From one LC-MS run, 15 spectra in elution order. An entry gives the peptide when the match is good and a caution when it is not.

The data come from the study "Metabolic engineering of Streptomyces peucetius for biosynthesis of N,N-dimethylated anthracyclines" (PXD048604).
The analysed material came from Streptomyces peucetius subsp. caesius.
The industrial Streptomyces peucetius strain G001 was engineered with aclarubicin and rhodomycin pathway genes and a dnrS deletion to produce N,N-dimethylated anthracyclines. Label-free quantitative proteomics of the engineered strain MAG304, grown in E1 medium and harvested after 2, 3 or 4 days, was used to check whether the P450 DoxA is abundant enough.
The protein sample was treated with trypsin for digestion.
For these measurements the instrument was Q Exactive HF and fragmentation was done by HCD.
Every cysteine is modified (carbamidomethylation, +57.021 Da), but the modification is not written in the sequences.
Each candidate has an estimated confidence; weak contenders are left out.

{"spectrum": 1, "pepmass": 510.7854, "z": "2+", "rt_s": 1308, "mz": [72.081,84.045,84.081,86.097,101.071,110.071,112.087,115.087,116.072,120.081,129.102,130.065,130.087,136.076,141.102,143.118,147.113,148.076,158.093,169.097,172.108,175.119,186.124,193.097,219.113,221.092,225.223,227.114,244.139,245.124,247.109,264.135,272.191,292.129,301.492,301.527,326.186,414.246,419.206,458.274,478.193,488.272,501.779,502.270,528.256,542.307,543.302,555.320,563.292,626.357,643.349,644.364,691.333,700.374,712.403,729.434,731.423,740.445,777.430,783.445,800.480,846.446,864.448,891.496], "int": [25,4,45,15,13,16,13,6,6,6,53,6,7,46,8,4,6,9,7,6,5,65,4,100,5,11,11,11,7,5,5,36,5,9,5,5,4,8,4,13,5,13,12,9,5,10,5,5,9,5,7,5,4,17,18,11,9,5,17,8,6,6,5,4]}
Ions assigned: y1 at 175.119, y4 at 458.274, y7 at 777.430, b2 at 244.139, b5 at 563.292, b8 at 846.446, y1-NH3 at 158.093, y2-NH3 at 245.124, b2-NH3 at 227.114, parent-H2O++ at 501.779, parent-NH3++ at 502.270, immonium V at 72.081, immonium R-NH3 at 112.087, immonium Y at 136.076
Possible sequences:
* SRGYVPVSR, 30%

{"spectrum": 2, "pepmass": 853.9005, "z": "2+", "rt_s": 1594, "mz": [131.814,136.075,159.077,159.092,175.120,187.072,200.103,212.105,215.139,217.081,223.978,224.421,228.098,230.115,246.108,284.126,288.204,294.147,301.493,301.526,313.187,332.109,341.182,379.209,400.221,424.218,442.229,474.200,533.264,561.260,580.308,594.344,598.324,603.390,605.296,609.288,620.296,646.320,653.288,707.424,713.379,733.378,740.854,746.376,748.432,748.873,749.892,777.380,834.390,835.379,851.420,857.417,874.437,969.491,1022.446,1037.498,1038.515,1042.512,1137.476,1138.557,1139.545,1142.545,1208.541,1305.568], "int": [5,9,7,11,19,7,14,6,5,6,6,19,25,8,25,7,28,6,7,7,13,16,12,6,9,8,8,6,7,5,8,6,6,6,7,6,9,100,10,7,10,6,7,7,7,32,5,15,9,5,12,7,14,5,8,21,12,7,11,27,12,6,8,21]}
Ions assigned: nothing assigned
Possible sequences: none found

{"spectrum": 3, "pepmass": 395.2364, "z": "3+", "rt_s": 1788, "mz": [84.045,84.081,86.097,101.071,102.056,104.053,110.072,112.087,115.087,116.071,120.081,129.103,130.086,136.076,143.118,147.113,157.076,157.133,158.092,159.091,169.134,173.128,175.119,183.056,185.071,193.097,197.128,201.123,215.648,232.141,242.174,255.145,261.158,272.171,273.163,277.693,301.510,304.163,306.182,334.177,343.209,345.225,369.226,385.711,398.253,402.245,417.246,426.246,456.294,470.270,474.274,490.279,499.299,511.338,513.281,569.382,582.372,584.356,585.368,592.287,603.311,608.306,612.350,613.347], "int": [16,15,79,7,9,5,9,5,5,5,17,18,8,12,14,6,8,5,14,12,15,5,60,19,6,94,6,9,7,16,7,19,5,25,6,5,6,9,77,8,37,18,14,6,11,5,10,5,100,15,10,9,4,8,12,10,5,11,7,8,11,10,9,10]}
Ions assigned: y1 at 175.119, y3 at 345.225, y5 at 499.299, b3 at 398.253, b4 at 511.338, b6++ at 343.209, y1-NH3 at 158.092, immonium Q-NH3 at 84.045, immonium L/I at 86.097, immonium Q at 101.071, immonium R-NH3 at 112.087
Possible sequences:
* RLQLSSGPAVR, 45%

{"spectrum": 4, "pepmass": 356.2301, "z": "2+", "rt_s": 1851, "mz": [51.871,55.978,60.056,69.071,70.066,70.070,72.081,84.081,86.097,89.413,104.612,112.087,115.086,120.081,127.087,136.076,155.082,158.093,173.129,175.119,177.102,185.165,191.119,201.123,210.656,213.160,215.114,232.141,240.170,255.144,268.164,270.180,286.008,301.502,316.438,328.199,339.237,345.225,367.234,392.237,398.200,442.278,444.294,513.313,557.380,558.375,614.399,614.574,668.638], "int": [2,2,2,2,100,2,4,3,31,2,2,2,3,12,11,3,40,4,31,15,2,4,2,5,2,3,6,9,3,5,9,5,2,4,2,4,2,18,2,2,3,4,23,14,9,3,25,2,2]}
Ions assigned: y1 at 175.119, y2 at 232.141, y3 at 345.225, y4 at 444.294, y5 at 557.380, y6 at 614.399, b2 at 155.082, b3 at 268.164, b4 at 367.234, y1-NH3 at 158.093, y2-NH3 at 215.114, y3-NH3 at 328.199, a2 at 127.087, a3 at 240.170, a4 at 339.237, int(IV-CO) at 185.165, int(IV) at 213.160, int(GIV) at 270.180, immonium P at 70.066, immonium V at 72.081, immonium L/I at 86.097, immonium R-NH3 at 112.087
Possible sequences:
* PGIVIGR, 90%
Monoisotopic mass: 710.4439 Da
Mass error: +2.4 ppm
Cleavages seen: 6 of 6

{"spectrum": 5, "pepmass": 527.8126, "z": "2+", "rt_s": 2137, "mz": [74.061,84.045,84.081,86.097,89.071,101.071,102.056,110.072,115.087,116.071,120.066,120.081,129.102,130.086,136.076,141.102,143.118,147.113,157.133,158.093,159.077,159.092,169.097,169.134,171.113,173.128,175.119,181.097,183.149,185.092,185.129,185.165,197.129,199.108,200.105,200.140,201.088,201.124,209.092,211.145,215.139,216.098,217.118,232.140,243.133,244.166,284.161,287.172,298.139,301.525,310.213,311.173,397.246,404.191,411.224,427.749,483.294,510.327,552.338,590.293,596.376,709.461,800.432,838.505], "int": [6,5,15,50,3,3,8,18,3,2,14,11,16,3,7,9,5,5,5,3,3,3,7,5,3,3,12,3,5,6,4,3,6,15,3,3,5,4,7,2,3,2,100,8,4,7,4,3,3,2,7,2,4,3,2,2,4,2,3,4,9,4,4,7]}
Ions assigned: nothing assigned
Possible sequences: no peptide assigned

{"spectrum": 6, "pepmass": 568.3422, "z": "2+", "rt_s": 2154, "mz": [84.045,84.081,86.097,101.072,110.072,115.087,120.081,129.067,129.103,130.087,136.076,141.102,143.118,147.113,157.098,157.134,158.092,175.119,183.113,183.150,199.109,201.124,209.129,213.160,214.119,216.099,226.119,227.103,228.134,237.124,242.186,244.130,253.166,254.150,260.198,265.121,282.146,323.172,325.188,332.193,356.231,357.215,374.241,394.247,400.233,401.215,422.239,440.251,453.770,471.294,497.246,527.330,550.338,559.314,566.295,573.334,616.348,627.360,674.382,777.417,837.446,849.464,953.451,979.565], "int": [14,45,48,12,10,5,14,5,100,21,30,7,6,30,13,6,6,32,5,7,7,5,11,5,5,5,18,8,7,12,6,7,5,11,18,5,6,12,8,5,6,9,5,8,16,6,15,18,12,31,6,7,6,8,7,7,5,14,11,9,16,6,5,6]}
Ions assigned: y1 at 147.113, y2 at 260.198, b2 at 157.098, b7 at 777.417, y1-NH3 at 130.087, y2-H2O at 242.186, a2 at 129.103, a3 at 244.130, immonium K-NH3 at 84.081, immonium L/I at 86.097, immonium Y at 136.076
Possible sequences:
* GVDKTYLVLK, 65%

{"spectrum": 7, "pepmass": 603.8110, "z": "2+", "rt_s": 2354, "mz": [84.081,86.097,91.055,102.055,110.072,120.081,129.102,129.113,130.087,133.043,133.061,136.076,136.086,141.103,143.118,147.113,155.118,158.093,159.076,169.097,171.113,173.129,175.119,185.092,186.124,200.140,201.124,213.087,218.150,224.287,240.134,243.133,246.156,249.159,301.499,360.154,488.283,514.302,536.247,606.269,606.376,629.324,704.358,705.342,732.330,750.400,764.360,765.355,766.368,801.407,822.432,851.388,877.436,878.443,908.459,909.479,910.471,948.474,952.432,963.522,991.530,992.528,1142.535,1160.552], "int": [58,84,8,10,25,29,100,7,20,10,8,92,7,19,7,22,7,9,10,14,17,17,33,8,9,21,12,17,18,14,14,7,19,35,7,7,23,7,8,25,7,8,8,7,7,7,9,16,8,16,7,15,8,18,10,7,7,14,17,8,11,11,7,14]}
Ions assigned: nothing assigned
Possible sequences: not identified

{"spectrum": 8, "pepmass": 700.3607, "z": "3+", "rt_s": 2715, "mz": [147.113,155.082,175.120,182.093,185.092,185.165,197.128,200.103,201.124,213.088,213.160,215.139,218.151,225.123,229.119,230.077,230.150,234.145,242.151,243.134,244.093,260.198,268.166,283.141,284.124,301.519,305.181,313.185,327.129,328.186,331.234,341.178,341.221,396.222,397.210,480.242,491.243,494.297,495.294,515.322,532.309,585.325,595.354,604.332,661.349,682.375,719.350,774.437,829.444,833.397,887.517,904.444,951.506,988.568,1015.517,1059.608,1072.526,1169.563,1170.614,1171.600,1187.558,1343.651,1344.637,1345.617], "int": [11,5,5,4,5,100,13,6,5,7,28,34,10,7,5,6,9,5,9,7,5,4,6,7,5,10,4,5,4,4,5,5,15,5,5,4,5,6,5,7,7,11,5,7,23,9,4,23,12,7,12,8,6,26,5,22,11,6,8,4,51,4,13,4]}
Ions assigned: nothing assigned
Possible sequences: unknown
Several fragments fit a peptide of similar m/z: VLQATLIENTVAK, 2+, precursor 700.41. Ions: y1 at 147.113, b2 at 213.160, y2 at 218.151, b3 at 341.221, y5 at 532.309, y6 at 661.349, y7 at 774.437, y8 at 887.517, y9 at 988.568, y10 at 1059.608

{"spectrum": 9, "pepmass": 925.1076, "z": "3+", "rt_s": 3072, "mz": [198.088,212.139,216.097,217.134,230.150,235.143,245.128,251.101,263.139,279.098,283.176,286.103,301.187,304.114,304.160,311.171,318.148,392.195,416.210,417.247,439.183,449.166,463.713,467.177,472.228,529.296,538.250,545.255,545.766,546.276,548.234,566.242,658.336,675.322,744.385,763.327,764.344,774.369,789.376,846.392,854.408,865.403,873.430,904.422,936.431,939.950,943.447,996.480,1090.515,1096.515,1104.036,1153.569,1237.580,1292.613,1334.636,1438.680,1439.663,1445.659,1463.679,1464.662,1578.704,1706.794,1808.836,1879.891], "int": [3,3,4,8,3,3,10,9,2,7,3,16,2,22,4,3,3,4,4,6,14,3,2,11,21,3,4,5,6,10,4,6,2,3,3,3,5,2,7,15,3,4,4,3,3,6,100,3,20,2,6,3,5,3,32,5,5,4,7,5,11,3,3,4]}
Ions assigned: nothing assigned
Possible sequences: no peptide assigned

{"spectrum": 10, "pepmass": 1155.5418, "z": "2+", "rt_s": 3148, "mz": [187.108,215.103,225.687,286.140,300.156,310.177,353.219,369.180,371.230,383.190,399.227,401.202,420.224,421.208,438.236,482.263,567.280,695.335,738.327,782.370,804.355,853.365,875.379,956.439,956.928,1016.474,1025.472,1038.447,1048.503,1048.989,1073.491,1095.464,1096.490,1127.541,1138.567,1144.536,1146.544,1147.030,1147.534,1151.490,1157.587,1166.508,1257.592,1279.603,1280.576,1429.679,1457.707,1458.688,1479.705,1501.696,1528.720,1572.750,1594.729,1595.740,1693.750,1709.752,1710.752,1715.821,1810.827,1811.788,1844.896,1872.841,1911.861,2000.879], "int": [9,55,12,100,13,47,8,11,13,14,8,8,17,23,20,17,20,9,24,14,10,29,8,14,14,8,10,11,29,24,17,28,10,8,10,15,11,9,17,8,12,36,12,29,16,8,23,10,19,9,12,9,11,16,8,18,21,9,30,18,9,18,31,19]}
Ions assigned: nothing assigned
Possible sequences: no confident match

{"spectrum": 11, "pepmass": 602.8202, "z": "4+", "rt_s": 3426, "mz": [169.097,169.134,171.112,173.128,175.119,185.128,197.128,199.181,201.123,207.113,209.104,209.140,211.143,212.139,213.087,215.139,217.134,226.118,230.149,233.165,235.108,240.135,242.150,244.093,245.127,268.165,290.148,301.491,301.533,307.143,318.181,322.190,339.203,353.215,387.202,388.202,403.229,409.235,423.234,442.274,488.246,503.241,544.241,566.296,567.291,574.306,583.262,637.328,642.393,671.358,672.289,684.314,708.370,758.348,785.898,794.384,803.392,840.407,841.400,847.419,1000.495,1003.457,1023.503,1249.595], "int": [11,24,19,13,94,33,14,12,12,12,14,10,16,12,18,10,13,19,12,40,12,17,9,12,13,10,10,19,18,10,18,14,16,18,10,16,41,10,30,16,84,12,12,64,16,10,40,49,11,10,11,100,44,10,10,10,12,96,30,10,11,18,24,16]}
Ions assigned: y1 at 175.119, y2 at 290.148, y3 at 403.229, y4 at 566.296, y5 at 637.328, y6 at 708.370, y11 at 1249.595, b2 at 230.149, b7++ at 409.235, b2-H2O at 212.139, b14-NH3++ at 785.898
Possible sequences:
* TKPVPFFVDKPDESLAAYLDR, 90%
Monoisotopic mass: 2407.2424 Da
Mass error: +3.9 ppm
Cleavages seen: 9 of 20
Likely interfering peptide: IFGLENEYGVTCTFR, 3+, precursor 602.62. Ions: b3 at 318.181, y2 at 322.190, y3 at 423.234, y5 at 684.314, b7 at 803.392, y7 at 840.407

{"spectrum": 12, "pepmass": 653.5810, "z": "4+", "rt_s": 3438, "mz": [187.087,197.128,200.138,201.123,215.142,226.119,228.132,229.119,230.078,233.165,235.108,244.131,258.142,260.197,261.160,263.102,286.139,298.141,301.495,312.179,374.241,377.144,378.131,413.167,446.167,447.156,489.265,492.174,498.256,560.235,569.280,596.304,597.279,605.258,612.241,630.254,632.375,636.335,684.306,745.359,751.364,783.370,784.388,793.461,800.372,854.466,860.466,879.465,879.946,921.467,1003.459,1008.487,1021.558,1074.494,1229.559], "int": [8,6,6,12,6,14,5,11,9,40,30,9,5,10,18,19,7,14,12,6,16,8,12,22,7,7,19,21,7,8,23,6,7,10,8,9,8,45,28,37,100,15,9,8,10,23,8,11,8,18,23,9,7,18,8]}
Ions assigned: nothing assigned
Possible sequences: not identified
Several fragments fit a peptide of similar m/z: LGWPAEDLAGYVDGEAHR, 3+, precursor 652.65. Ions: y2 at 312.179, y5 at 569.280, y6 at 684.306, y7 at 783.370, y9 at 1003.459, y10 at 1074.494

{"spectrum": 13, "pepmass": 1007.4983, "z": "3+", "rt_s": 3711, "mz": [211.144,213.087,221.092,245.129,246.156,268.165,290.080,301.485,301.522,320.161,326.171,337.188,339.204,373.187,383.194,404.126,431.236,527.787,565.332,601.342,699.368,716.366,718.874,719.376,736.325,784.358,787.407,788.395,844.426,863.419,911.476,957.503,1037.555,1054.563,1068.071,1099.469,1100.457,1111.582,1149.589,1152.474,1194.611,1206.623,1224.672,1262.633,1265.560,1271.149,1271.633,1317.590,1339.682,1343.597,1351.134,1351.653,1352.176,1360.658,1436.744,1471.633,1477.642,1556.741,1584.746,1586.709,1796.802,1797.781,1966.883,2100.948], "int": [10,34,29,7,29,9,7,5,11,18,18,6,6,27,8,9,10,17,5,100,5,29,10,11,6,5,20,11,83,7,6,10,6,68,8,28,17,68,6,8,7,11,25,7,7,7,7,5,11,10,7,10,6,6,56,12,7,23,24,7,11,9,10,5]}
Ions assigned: nothing assigned
Possible sequences: no reliable match

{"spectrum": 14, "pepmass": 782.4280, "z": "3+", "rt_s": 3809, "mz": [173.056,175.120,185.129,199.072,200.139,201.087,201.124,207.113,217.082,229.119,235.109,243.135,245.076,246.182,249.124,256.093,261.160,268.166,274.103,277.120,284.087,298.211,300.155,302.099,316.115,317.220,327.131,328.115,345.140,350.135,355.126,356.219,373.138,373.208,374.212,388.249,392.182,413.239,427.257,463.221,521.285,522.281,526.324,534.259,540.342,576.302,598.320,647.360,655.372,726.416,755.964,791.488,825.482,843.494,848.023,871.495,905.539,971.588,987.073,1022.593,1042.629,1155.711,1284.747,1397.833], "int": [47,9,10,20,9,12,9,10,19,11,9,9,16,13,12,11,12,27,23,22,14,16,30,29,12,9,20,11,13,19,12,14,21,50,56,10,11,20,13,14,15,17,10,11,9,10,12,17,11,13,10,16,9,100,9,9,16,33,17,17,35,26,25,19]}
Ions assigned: y2 at 246.182, y3 at 317.220, y4 at 388.249, y9 at 843.494, y10 at 971.588, y11 at 1042.629, y12 at 1155.711, y13 at 1284.747, y14 at 1397.833, y15++ at 755.964, y16++ at 791.488, y17++ at 848.023, y18++ at 905.539, y19++ at 987.073, y20++ at 1022.593, y9-H2O at 825.482, y9-H2O++ at 413.239, b3-NH3 at 284.087, b4-NH3 at 355.126, int(LAL) at 298.211, int(DLA) at 300.155, int(AYD) at 350.135, int(LLE) at 356.219, int(YDL) at 392.182, int(ALLE) at 427.257, int(AYDL) at 463.221
Possible sequences:
* GNEAYDLALLELAKPVTGTAAVK with an M+1 precursor, 90%
Monoisotopic mass: 2343.2686 Da
Cleavages seen: 15 of 22

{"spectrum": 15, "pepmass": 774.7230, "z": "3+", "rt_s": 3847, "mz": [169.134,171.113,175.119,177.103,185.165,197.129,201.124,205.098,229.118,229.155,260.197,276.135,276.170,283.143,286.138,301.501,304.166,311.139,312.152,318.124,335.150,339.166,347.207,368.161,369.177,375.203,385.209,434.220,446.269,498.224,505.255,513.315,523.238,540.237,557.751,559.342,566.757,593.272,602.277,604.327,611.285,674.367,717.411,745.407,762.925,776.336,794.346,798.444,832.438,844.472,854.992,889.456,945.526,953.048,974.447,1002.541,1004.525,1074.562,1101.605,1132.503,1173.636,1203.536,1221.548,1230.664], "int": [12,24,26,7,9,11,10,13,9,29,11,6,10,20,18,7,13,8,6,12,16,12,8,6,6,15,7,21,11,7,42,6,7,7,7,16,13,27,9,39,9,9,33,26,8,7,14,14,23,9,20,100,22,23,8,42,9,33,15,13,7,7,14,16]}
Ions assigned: nothing assigned
Possible sequences: unknown